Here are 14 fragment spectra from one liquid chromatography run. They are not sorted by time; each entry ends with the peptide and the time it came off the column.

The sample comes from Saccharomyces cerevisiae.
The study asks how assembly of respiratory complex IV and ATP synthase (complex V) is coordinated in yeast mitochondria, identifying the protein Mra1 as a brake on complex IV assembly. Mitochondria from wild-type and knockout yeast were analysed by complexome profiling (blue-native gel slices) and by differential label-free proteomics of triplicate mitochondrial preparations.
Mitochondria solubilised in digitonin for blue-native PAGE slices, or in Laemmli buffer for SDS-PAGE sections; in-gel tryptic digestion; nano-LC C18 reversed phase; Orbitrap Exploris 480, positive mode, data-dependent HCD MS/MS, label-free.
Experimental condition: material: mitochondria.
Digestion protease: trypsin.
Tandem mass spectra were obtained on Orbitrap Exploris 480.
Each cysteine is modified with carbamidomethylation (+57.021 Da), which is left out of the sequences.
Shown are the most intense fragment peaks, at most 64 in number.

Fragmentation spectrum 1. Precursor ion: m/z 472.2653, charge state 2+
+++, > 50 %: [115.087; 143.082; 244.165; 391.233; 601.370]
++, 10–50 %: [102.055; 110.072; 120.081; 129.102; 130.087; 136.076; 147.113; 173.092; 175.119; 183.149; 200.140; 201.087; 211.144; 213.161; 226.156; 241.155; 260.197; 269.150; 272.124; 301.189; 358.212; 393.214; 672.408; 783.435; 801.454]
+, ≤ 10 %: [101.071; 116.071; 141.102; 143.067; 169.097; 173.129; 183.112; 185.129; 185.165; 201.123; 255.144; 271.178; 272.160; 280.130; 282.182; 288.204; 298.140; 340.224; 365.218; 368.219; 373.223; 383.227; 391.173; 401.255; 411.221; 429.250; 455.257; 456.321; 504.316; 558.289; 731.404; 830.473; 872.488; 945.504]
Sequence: AAEAPIFPK, probability 0.99
Annotation:
102.055	immonium E
115.087	a2
120.081	immonium F
129.102	y1-H2O
130.087	y1-NH3
141.102	internal-AP-CO
143.082	b2
147.113	y1
169.097	internal-AP
173.092	internal-AE-CO
183.149	internal-PI-CO
201.087	internal-AE
211.144	internal-PI
226.156	y2-H2O
244.165	y2
272.124	b3
280.130	internal-EAP-H2O
282.182	internal-API
298.140	internal-EAP
301.189	y5++
358.212	internal-PIF
373.223	y3-H2O
391.233	y3
411.221	internal-EAPI
429.250	internal-APIF
504.316	y4
601.370	y5
672.408	y6
783.435	y7-H2O
801.454	y7
872.488	y8
Retention time: 72.3 min

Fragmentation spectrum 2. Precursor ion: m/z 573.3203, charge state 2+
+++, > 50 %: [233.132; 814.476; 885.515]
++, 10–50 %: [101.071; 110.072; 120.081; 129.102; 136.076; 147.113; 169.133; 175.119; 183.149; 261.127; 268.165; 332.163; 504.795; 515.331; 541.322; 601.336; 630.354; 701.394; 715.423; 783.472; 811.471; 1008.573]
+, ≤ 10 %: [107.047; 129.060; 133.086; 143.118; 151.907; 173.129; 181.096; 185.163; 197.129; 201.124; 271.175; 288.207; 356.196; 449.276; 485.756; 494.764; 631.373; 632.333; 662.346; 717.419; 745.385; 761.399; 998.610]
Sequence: M[+15.9949]LALADNILR, probability 0.99
Annotation:
175.119	y1
197.129	b2-CH4SO
233.132	a2
261.127	b2
268.165	b3-CH4SO
271.175	y2-NH3
288.207	y2
332.163	b3
515.331	y4
541.322	precursor-CH4SO++
630.354	y5
701.394	y6
814.476	y7
885.515	y8
998.610	y9
Retention time: 103.8 min

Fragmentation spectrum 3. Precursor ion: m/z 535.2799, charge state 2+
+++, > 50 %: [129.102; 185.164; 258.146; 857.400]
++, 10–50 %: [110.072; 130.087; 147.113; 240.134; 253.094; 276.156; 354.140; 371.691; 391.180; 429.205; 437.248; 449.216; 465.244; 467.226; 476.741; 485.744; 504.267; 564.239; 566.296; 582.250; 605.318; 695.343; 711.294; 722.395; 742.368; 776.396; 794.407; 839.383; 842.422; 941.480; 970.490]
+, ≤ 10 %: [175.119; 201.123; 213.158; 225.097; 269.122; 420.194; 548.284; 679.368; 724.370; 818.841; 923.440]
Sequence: VIDHTLDEK, probability 0.99
Annotation:
110.072	immonium H
129.102	y1-H2O
130.087	y1-NH3
147.113	y1
185.164	a2
213.158	b2
225.097	internal-DH-CO
253.094	internal-DH
258.146	y2-H2O
276.156	y2
354.140	internal-DHT
371.691	y6++
391.180	y3
420.194	y7-H2O++
429.205	y7++
437.248	a4
465.244	b4
467.226	internal-IDHT
476.741	y8-H2O++
485.744	y8++
504.267	y4
548.284	b5-H2O
566.296	b5
605.318	y5
679.368	b6
724.370	y6-H2O
742.368	y6
776.396	b7-H2O
794.407	b7
839.383	y7-H2O
857.400	y7
923.440	b8
970.490	y8
Retention time: 39.6 min

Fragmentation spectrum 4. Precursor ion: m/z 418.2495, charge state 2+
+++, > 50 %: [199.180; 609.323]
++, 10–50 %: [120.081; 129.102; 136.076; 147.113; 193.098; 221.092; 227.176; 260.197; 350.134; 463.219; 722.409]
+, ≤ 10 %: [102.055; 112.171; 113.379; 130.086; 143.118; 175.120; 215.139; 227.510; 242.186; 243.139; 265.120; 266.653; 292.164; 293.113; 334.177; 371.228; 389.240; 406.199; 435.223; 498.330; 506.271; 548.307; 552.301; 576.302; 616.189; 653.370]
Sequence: LLGYEIK, probability 0.99
Annotation:
102.055	immonium E
129.102	y1-H2O
130.086	y1-NH3
136.076	immonium Y
147.113	y1
193.098	internal-GY-CO
199.180	a2
221.092	internal-GY
227.176	b2
242.186	y2-H2O
260.197	y2
265.120	internal-YE-CO
293.113	internal-YE
334.177	internal-LGY
350.134	internal-GYE
371.228	y3-H2O
389.240	y3
406.199	internal-YEI
463.219	internal-LGYE
548.307	a5
552.301	y4
576.302	b5
609.323	y5
722.409	y6
Retention time: 85.1 min

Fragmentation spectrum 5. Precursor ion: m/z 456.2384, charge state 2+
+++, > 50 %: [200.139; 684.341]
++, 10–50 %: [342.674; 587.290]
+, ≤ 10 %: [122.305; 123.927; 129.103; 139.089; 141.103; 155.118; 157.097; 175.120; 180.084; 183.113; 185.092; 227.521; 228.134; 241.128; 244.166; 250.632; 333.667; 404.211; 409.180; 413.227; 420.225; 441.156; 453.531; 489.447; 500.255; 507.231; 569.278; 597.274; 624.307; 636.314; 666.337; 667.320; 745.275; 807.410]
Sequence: NIPSSHTR, probability 0.99
Annotation:
157.097	internal-PS-CO
175.120	y1
185.092	internal-PS
200.139	a2
228.134	b2
250.632	y4++
333.667	y6-H2O++
342.674	y6++
409.180	internal-PSSH
413.227	y3
500.255	y4
569.278	y5-H2O
587.290	y5
636.314	b6
666.337	y6-H2O
667.320	y6-NH3
684.341	y6
Retention time: 19.9 min

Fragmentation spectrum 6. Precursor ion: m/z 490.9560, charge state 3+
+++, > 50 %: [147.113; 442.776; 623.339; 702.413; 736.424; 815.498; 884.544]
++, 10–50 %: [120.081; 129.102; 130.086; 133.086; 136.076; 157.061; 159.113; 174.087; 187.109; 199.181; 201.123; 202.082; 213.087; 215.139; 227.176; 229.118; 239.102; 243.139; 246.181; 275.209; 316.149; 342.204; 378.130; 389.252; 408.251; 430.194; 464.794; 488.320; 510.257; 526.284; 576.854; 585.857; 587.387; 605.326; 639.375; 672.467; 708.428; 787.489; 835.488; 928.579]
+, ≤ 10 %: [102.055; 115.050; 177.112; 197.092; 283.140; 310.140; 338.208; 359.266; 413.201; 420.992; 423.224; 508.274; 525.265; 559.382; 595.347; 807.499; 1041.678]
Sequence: NSVEILLDVVNKK, probability 0.99
Annotation:
102.055	immonium E
129.102	y1-H2O
130.086	y1-NH3
147.113	y1
174.087	a2
202.082	b2
275.209	y2
283.140	b3-H2O
316.149	internal-SVE
342.204	internal-VEI
389.252	y3
408.251	y7++
430.194	b4
464.794	y8++
488.320	y4
525.265	b5-H2O
576.854	y10-H2O++
585.857	y10++
587.387	y5
702.413	y6
815.498	y7
928.579	y8
1041.678	y9
Retention time: 118.2 min

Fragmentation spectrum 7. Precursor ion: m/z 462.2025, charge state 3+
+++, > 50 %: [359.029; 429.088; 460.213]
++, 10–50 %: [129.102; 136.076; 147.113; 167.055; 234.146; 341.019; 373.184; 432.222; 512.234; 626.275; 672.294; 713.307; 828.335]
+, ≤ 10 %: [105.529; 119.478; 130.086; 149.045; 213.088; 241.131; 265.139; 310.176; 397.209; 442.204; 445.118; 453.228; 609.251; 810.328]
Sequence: TRDSPDSNDSYK, probability 0.99
Annotation:
129.102	y1-H2O
130.086	y1-NH3
136.076	immonium Y
147.113	y1
213.088	internal-PD
241.131	b2-NH3
310.176	y2
373.184	b3
397.209	y3
432.222	a4
442.204	b4-H2O
460.213	b4
512.234	y4
609.251	y5-NH3
626.275	y5
672.294	b6
713.307	y6
810.328	y7-H2O
828.335	y7
Retention time: 25.8 min

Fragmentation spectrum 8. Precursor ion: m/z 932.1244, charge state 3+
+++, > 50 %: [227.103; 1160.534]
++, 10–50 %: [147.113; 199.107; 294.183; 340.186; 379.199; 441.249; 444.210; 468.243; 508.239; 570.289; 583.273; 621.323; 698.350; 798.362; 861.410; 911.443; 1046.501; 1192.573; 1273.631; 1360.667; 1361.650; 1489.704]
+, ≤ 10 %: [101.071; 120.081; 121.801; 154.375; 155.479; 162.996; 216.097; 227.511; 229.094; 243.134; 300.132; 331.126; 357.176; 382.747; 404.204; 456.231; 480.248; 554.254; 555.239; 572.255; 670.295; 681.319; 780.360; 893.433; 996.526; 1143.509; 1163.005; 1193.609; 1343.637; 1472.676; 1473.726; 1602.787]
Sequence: [-17.0265]-QGLPEIQDSQLLESLNNAYQEFFK, probability 0.99
Annotation:
101.071	immonium Q
120.081	immonium F
147.113	y1
199.107	internal-PE-CO
216.097	internal-SQ
227.103	internal-PE
229.094	internal-NN
243.134	internal-EI
294.183	y2
300.132	internal-NNA
331.126	internal-QDS
340.186	internal-LPE
357.176	internal-IQD
379.199	b4
441.249	y3
444.210	internal-IQDS
468.243	internal-PEIQ
480.248	a5
508.239	b5
570.289	y4
572.255	y9-NH3++
583.273	internal-PEIQD
621.323	b6
681.319	y5-NH3
698.350	y5
861.410	y6
1046.501	y8
1143.509	y9-NH3
1160.534	y9
1192.573	b11
1273.631	y10
1343.637	y11-NH3
1360.667	y11
1472.676	y12-NH3
1489.704	y12
1602.787	y13
Retention time: 161.7 min

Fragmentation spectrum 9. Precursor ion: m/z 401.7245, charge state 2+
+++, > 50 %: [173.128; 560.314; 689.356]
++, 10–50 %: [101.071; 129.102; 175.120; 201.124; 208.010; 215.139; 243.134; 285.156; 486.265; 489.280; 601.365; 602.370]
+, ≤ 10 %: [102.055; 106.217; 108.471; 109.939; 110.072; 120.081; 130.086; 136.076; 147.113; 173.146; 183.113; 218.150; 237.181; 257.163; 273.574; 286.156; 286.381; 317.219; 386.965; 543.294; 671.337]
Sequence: IEASNIR, probability 0.90
Annotation:
102.055	immonium E
175.120	y1
215.139	a2
243.134	b2
489.280	y4
543.294	y5-NH3
560.314	y5
671.337	y6-H2O
689.356	y6
Retention time: 38.1 min

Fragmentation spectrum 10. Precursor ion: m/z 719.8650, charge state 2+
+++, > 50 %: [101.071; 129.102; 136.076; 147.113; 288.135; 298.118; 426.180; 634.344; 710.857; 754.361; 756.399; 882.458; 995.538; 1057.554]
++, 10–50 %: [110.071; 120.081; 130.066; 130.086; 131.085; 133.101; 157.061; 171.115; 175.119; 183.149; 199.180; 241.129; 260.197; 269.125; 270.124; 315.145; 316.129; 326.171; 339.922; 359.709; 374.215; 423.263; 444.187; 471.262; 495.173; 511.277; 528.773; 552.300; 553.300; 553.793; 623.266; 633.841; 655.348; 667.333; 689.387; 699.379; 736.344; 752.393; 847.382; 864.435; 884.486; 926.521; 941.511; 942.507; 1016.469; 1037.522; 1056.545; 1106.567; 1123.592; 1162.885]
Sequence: EWQLKSDEYLK, probability 0.99
Annotation:
101.071	immonium Q
129.102	y1-H2O
130.086	y1-NH3
136.076	immonium Y
147.113	y1
260.197	y2
288.135	a2
298.118	b2-H2O
315.145	internal-WQ
316.129	b2
423.263	y3
426.180	b3-H2O
444.187	b3
495.173	internal-SDEY
552.300	y4
553.300	y9-H2O++
553.793	y9-NH3++
655.348	y10++
667.333	y5
710.857	precursor-H2O++
736.344	y6-H2O
754.361	y6
864.435	y7-H2O
882.458	y7
995.538	y8
1016.469	b8
1106.567	y9-NH3
1123.592	y9
Retention time: 90.4 min

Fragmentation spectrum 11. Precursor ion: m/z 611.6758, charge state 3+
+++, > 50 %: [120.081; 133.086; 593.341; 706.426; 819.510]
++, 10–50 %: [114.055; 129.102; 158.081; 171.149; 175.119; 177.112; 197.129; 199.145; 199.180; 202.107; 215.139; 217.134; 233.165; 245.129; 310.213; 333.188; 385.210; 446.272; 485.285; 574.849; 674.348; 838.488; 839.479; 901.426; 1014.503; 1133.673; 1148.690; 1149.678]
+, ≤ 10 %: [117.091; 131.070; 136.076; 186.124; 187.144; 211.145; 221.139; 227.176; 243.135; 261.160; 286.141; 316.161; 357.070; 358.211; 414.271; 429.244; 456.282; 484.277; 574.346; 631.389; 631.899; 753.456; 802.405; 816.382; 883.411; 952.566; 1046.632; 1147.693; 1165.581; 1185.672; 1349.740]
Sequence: VVEGVSESGGIILFLGTR, probability 0.99
Annotation:
120.081	immonium F
171.149	a2
175.119	y1
199.145	b2
199.180	internal-II-CO
227.176	internal-II
233.165	internal-LF-CO
261.160	internal-LF
286.141	internal-VEG
316.161	y3-NH3
333.188	y3
385.210	b4
429.244	y4-NH3
446.272	y4
456.282	a5
484.277	b5
593.341	y5
706.426	y6
819.510	y7
883.411	b10-H2O
901.426	b10
1014.503	b11
1046.632	y10
1133.673	y11
1349.740	y13
Retention time: 136.3 min

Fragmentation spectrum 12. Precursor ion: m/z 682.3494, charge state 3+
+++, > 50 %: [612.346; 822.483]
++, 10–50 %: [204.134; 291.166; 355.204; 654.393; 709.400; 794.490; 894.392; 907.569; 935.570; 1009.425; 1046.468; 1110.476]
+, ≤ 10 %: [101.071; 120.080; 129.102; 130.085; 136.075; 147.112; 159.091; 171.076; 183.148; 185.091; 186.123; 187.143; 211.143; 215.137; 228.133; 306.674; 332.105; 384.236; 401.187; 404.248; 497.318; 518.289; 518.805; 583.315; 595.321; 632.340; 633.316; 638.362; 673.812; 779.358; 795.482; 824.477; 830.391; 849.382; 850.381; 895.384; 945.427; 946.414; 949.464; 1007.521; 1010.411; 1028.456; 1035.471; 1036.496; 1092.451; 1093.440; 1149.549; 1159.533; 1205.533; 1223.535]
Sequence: RLNLDPLLTDDM[+15.9949]NNLSGK, probability 0.99
Annotation:
129.102	y1-H2O
130.085	y1-NH3
147.112	y1
183.148	internal-PL-CO
186.123	y2-H2O
187.143	internal-LT-CO
204.134	y2
211.143	internal-PL
215.137	internal-LT
228.133	internal-LN
291.166	y3
306.674	b5++
355.204	b6++
384.236	b3
404.248	y4
497.318	b4
518.289	y5
518.805	b9++
595.321	b5-NH3
612.346	b5
632.340	y6
709.400	b6
779.358	y7
794.490	a7
822.483	b7
894.392	y8
907.569	a8
935.570	b8
945.427	y9-CH4SO
1009.425	y9
1046.468	y10-CH4SO
1092.451	y10-H2O
1093.440	y10-NH3
1110.476	y10
1205.533	y11-H2O
1223.535	y11
Retention time: 107.0 min

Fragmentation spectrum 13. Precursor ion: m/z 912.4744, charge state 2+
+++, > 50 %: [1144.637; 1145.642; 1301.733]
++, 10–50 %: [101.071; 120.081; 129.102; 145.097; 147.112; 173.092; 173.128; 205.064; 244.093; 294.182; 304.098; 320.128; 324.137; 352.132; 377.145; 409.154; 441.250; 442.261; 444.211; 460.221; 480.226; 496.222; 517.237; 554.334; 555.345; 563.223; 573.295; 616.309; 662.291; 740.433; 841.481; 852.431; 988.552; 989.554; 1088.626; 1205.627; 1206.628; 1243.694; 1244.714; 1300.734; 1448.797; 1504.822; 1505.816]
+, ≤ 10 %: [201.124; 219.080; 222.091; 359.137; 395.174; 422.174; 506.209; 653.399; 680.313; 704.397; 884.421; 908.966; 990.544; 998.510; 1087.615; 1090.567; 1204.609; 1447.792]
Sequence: TAM[+15.9949]GFGVGVFTSVLFFK, probability 0.99
Annotation:
120.081	immonium F
129.102	y1-H2O
145.097	a2
147.112	y1
173.092	b2
205.064	internal-M[+15.9949]G
219.080	internal-AM[+15.9949]
294.182	y2
320.128	b3
352.132	internal-M[+15.9949]GF
359.137	b4-H2O
377.145	b4
409.154	internal-M[+15.9949]GFG
441.250	y3
460.221	b5-CH4SO
506.209	b5-H2O
517.237	b6-CH4SO
554.334	y4
563.223	b6-H2O
616.309	b7-CH4SO
653.399	y5
662.291	b7-H2O
680.313	b7
740.433	y6
841.481	y7
988.552	y8
989.554	y8 iso1
1087.615	y9
1088.626	y9 iso1
1144.637	y10
1145.642	y10 iso1
1243.694	y11
1300.734	y12
1447.792	y13
1504.822	y14
Retention time: 151.5 min

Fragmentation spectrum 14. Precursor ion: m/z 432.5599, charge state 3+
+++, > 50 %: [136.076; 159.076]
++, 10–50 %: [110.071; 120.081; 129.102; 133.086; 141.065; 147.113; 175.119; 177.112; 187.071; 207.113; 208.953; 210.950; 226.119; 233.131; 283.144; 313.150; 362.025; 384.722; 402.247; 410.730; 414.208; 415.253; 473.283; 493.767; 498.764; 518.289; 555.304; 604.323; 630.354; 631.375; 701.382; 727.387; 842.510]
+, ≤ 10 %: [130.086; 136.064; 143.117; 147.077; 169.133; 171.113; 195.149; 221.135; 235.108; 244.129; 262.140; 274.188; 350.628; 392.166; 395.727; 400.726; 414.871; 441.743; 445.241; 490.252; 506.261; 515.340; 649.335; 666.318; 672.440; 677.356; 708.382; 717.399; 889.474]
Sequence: DALNNHLGISNK, probability 0.99
Annotation:
110.071	immonium H
129.102	y1-H2O
130.086	y1-NH3
147.113	y1
159.076	a2
187.071	b2
244.129	y2-NH3
384.722	y7++
441.743	y8++
490.252	y9-NH3++
498.764	y9++
518.289	y5
555.304	y10++
631.375	y6
Retention time: 65.1 min